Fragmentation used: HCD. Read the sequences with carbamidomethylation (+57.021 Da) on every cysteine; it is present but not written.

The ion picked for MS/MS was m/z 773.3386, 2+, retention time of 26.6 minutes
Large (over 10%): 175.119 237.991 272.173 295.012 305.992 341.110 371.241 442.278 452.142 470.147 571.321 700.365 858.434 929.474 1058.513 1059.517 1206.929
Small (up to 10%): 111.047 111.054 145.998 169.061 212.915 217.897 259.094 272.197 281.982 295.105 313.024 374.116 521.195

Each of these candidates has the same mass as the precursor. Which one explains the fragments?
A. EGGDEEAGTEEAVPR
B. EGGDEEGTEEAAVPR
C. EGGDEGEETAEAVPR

The peptide is EGGDEEAGTEEAVPR (A).

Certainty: 0.99
Marked peaks:
169.061 → b2-H2O
175.119 → y1
259.094 → int EE
272.173 → y2
341.110 → b4-H2O
371.241 → y3
442.278 → y4
571.321 → y5
700.365 → y6
858.434 → y8
929.474 → y9
1058.513 → y10
1059.517 → y10 isotope